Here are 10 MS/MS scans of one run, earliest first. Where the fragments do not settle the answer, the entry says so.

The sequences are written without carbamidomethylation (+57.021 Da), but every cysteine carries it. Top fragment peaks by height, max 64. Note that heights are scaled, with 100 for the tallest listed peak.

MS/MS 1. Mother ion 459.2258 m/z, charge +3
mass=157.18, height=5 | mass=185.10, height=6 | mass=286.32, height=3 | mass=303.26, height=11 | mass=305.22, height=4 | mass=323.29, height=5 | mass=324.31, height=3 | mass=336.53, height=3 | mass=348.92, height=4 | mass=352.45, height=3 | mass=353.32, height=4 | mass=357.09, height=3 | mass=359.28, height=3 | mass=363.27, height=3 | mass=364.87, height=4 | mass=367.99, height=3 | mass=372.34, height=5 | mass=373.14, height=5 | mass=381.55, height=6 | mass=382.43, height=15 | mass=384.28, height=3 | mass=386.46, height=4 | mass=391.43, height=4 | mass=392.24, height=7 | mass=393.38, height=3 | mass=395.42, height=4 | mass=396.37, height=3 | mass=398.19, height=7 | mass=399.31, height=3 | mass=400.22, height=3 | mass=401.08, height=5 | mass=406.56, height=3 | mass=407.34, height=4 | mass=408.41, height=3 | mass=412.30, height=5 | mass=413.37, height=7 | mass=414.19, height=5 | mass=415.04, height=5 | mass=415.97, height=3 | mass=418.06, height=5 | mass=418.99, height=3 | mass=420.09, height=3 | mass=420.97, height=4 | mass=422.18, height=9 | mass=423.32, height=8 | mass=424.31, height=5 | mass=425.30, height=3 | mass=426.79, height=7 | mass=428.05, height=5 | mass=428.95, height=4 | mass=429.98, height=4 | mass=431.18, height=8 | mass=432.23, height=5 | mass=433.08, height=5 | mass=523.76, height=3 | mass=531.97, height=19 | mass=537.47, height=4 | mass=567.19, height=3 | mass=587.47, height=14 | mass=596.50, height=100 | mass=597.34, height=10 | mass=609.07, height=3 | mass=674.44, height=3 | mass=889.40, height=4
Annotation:
303.26  y2
531.97  y8^2+
596.50  y9^2+
185.10  b2
587.47  y9-H2O^2+
Plausible peptides:
1. ALECQEVKDQR - near certain, 98%
Matched intensity: 36% | Backbone bonds with an ion: 3 of 10 | Order not shown by the fragments: A1-L2, C4-D9, Q10-R11

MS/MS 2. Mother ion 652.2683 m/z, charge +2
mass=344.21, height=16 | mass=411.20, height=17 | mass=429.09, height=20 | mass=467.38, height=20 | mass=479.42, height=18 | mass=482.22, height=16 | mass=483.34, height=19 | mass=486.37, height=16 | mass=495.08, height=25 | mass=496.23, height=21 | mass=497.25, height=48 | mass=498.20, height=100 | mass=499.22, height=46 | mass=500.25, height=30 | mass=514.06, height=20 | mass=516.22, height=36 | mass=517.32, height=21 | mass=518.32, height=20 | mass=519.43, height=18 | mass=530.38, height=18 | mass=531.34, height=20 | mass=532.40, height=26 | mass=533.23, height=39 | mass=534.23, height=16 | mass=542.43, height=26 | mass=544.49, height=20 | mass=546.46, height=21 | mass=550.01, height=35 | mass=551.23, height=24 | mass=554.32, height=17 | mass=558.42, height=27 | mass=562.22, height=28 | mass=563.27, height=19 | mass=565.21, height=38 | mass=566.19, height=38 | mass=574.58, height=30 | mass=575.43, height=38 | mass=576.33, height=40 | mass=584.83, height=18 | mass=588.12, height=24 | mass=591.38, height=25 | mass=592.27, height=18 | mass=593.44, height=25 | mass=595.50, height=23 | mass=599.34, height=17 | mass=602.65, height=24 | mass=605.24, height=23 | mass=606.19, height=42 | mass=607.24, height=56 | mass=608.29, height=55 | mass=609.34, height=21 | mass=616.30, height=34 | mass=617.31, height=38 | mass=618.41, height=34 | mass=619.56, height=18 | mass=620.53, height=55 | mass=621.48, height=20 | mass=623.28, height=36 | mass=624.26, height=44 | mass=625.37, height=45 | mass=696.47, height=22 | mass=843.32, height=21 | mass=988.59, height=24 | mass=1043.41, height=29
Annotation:
533.23  y5
696.47  y6
843.32  y7
1043.41  y9
344.21  y3-NH3
534.23  y5 isotope
Plausible peptides:
1. LM[+15.9949]EAM[+15.9949]YGDEGR - very likely, 90%
Matched intensity: 8% | Backbone bonds with an ion: 4 of 10 | Order not shown by the fragments: L1-M2, E3-A4, G7-R11

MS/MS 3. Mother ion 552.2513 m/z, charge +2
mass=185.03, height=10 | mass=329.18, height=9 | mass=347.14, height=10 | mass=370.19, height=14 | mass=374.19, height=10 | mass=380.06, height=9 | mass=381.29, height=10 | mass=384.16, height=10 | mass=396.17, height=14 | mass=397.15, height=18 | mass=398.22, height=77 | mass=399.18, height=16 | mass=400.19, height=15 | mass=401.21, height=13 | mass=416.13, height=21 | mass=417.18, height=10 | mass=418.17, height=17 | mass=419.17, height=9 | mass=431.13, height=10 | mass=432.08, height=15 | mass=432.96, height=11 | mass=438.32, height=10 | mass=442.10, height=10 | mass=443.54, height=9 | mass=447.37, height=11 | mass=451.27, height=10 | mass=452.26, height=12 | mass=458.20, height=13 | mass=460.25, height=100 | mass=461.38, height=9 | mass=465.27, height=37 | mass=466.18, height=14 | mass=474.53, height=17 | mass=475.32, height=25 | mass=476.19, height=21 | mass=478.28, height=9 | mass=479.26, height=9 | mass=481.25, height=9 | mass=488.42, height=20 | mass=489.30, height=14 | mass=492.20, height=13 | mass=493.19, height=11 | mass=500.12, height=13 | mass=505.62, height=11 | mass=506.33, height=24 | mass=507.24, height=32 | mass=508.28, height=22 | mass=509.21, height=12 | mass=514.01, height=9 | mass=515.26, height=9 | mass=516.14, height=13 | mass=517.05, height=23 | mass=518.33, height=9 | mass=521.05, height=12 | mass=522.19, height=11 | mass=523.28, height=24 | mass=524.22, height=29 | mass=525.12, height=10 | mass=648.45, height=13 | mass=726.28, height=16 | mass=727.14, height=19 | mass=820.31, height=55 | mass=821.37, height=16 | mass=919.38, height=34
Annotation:
347.14  y3
418.17  y4
648.45  y6
820.31  y8
919.38  y9
460.25  y9^2+
185.03  b2
329.18  y3-H2O
438.32  b5-H2O
821.37  y8 isotope
Plausible peptides:
1. ALVGDDDAGDR - near certain, 99%
Matched intensity: 24% | Backbone bonds with an ion: 5 of 10 | Order not shown by the fragments: A1-L2, G4-D5, G9-R11

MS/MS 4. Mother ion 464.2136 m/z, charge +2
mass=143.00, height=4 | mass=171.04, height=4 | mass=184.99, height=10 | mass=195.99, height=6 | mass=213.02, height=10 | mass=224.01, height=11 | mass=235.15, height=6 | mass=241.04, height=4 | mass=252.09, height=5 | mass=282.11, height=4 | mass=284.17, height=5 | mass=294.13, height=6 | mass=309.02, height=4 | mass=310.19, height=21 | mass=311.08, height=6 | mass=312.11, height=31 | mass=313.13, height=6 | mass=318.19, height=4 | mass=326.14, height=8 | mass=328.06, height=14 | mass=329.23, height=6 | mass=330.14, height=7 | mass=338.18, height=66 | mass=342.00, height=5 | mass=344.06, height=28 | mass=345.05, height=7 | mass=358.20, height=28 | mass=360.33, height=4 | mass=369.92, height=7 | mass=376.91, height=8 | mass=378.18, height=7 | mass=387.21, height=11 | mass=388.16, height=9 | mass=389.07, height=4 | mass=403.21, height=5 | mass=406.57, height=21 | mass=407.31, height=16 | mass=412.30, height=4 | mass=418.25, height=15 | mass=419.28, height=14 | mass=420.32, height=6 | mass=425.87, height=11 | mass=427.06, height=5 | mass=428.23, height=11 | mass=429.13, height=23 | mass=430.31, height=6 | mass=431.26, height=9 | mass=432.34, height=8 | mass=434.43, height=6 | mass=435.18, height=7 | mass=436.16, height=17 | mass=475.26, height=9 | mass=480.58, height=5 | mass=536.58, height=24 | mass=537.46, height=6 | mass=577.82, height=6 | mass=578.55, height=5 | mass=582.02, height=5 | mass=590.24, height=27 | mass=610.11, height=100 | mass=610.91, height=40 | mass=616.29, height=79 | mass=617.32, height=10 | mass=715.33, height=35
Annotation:
338.18  y2
616.29  y4
715.33  y5
358.20  y5^2+
213.02  b2
312.11  b3
475.26  b4
590.24  b5
435.18  y3-H2O
436.16  y3-NH3
294.13  b3-H2O
184.99  a2
284.17  a3
617.32  y4 isotope
Plausible peptides:
1. DPVYDYR - very likely, 95%
Matched intensity: 38% | Backbone bonds with an ion: 4 of 6 | Order not shown by the fragments: D1-P2, Y6-R7

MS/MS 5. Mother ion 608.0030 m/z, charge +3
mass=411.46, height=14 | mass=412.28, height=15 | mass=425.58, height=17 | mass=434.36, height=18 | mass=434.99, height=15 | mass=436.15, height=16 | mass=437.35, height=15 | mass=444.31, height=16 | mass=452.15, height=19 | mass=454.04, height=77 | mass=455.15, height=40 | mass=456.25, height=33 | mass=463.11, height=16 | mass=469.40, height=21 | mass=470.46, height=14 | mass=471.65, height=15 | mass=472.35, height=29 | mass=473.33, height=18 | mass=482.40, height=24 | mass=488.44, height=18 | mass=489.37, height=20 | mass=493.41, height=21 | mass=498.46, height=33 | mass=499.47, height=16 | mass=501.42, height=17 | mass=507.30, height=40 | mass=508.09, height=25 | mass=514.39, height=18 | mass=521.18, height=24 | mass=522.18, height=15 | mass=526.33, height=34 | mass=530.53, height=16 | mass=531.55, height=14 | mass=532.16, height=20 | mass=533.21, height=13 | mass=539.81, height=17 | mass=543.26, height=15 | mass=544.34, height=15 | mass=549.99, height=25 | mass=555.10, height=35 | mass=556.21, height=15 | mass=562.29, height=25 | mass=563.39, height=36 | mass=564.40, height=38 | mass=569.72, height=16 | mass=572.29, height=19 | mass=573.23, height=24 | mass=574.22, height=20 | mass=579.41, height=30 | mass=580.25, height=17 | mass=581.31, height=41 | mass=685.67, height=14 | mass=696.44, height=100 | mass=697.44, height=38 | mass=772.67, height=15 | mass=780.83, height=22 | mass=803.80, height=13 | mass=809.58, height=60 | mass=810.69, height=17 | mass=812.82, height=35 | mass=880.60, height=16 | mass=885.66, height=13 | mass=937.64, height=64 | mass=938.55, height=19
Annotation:
482.40  y4
581.31  y5
696.44  y6
809.58  y7
880.60  y8
937.64  y9
469.40  y9^2+
812.82  y15^2+
885.66  b8
507.30  b10^2+
555.10  b11-H2O^2+
697.44  y6 isotope
810.69  y7 isotope
938.55  y9 isotope
Plausible peptides:
1. VVKEQTSLGAIDVYATK - near certain, 99%
Matched intensity: 33% | Backbone bonds with an ion: 7 of 16 | Order not shown by the fragments: K3-L8, Y14-K17

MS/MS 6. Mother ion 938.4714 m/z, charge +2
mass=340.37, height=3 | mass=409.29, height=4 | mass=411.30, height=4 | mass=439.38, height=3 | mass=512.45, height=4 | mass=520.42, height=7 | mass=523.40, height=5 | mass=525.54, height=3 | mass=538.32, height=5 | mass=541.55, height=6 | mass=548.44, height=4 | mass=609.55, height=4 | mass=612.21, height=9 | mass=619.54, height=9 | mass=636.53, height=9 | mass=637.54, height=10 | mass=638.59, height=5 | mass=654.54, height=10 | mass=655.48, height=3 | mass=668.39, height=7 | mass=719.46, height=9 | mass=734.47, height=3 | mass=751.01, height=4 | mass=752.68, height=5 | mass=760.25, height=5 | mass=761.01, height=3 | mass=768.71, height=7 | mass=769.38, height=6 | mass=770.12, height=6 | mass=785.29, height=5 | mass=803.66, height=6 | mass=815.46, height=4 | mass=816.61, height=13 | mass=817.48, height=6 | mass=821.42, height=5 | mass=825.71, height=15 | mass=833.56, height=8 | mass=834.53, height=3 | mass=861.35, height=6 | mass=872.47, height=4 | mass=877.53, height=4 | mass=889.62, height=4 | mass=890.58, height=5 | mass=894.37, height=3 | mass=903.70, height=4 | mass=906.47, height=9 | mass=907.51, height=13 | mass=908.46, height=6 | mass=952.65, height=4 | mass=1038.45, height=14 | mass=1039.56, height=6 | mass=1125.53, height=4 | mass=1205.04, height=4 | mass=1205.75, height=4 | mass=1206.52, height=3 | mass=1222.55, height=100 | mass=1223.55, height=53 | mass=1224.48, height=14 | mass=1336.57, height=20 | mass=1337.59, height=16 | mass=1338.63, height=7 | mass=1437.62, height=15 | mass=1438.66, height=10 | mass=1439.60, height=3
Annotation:
409.29  y3
1038.45  y9
1125.53  y10
1222.55  y11
612.21  y11^2+
1336.57  y12
1437.62  y13
719.46  y13^2+
825.71  y15^2+
340.37  b3
439.38  b4
654.54  b6
952.65  b9
906.47  y8-H2O
816.61  y15-H2O^2+
636.53  b6-H2O
637.54  b6-NH3
734.47  b7-NH3
821.42  b8-NH3
411.30  a4
512.45  a5
638.59  b6-NH3 isotope
655.48  b6 isotope
1039.56  y9 isotope
1223.55  y11 isotope
1337.59  y12 isotope
1438.66  y13 isotope
Plausible peptides:
1. LLIVTNPSNPCGSNFSR - near certain, 99%
Matched intensity: 64% | Backbone bonds with an ion: 9 of 16 | Order not shown by the fragments: P10-N14, F15-R17

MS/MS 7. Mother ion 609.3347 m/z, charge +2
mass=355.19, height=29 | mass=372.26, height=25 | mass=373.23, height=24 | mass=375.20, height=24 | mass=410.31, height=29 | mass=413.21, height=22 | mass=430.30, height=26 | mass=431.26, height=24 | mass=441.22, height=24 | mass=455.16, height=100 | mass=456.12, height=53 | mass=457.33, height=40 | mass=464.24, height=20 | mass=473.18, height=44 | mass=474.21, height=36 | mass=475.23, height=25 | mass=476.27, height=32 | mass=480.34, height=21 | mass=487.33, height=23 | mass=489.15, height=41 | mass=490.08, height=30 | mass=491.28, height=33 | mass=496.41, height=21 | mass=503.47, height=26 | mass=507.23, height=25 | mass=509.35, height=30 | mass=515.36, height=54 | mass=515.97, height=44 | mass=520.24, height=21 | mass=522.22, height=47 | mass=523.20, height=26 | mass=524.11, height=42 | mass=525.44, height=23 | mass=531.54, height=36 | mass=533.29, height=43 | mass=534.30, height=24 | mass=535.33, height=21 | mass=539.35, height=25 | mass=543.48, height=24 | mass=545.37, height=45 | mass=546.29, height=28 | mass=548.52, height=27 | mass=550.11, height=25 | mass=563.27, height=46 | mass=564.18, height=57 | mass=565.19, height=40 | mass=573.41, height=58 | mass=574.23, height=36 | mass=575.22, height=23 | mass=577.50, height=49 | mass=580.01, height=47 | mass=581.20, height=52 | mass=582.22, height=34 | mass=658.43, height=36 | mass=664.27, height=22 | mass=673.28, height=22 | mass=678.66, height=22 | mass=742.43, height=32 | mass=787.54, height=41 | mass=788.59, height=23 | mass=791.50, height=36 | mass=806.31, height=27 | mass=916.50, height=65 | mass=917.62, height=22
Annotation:
430.30  y4
545.37  y5
658.43  y6
787.54  y7
916.50  y8
515.36  y9^2+
673.28  b6
413.21  b4-H2O or y4-NH3
788.59  y7 isotope
917.62  y8 isotope
Plausible peptides:
1. STIEELDLGLK - very likely, 90%
Matched intensity: 16% | Backbone bonds with an ion: 6 of 10 | Order not shown by the fragments: S1-T2, L8-K11

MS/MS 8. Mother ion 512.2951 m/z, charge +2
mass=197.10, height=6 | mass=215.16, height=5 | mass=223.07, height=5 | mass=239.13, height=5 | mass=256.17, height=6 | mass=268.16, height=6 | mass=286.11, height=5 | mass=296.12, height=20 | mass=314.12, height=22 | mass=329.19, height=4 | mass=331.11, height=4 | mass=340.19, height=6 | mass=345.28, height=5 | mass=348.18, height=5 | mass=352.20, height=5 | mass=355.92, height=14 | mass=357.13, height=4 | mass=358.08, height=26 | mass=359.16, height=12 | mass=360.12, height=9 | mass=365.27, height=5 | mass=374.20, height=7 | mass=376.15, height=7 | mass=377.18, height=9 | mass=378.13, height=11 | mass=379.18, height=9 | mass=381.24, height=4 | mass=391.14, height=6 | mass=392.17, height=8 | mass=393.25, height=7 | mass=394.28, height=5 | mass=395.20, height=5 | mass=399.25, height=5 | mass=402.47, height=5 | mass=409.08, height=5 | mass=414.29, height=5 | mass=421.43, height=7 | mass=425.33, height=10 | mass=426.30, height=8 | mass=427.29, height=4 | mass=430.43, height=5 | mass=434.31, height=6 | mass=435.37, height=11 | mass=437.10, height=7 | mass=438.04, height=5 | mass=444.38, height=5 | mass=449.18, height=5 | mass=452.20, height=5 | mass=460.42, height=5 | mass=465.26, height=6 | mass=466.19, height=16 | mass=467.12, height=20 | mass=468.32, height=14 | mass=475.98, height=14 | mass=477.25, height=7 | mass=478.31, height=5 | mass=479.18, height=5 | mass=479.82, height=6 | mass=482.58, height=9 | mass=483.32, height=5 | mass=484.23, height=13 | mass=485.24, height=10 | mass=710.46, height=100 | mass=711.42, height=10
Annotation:
710.46  y6
355.92  y6^2+
215.16  b2
314.12  b3
197.10  b2-H2O
296.12  b3-H2O
711.42  y6 isotope
Plausible peptides:
1. [+42.0106]-ATVPLPVER - likely, 80%

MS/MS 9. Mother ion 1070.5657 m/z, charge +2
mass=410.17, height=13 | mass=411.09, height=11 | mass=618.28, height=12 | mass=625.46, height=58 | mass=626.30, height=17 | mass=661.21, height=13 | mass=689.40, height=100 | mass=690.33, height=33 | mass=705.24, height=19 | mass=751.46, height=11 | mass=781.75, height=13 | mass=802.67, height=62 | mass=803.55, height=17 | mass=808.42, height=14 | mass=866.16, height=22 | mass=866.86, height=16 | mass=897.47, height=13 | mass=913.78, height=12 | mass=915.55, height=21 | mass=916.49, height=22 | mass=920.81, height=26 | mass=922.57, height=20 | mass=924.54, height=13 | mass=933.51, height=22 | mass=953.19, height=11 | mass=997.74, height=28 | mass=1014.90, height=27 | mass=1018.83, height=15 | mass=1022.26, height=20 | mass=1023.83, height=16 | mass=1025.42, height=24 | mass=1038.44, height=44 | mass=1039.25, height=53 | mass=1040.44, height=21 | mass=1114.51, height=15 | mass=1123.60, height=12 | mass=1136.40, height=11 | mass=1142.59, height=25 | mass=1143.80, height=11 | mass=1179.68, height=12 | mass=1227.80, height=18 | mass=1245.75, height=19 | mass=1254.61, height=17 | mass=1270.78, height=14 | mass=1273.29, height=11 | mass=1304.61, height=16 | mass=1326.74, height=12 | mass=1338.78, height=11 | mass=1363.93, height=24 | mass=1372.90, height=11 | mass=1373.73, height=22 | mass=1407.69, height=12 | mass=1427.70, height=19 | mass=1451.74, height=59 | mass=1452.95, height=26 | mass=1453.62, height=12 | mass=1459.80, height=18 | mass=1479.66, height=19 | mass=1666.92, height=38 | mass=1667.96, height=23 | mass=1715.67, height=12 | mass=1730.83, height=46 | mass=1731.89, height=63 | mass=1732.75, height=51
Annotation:
689.40  y7
802.67  y8
915.55  y9
1142.59  y11
1372.90  y13
1730.83  y16
866.16  y16^2+
922.57  y17^2+
410.17  b4
897.47  b8
1338.78  b12
1451.74  b13
751.46  b7-NH3
690.33  y7 isotope
803.55  y8 isotope
Plausible peptides:
1. APQIPNFETQVLLPAM[+15.9949]GAAR - very likely, 85%
Matched intensity: 31% | Backbone bonds with an ion: 8 of 19 | Order not shown by the fragments: A1-Q3, P5-F7, Q10-V11, P14-R20

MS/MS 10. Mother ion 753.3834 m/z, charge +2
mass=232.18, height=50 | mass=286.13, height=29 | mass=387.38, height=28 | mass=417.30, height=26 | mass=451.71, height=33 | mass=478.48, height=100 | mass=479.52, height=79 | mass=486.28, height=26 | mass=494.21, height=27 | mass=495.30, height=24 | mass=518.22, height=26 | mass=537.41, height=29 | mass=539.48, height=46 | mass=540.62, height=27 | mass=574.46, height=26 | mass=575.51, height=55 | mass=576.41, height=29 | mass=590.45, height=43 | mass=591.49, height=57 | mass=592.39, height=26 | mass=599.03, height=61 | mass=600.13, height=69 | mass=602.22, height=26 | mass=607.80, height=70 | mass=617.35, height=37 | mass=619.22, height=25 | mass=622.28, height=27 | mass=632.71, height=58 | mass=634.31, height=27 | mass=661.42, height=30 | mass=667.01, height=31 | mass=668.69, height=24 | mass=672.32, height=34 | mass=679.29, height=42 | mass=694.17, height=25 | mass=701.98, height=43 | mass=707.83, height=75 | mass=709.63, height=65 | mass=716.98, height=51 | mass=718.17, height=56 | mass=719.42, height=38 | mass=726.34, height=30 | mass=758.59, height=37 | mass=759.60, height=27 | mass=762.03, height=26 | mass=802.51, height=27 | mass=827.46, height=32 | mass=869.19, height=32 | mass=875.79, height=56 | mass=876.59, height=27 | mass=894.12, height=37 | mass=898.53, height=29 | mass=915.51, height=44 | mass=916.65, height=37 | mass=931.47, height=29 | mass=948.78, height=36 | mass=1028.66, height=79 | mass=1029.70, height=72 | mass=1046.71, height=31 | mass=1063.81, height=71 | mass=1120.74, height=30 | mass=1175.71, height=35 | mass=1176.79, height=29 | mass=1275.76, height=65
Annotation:
232.18  y2
478.48  y4
591.49  y5
387.38  b4
802.51  b9
915.51  b10
1028.66  b11
1175.71  b12
574.46  y5-NH3
592.39  y5 isotope
1176.79  b12 isotope
Plausible peptides:
1. [+42.0106]-SSVAGDADGLLFVGR - very likely, 90%
Matched intensity: 19% | Backbone bonds with an ion: 6 of 14 | Order not shown by the fragments: S1-A4, G5-G9, G14-R15

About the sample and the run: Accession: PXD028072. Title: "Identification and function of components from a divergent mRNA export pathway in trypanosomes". Sample: Trypanosoma cruzi Dm28c. Sample details: strain: Dm28c; genotype: wild type. The protein sample was treated with trypsin for digestion. Spectrometer: LTQ Orbitrap XL ETD. Low-resolution MS/MS; allow 0.5 m/z on fragment masses.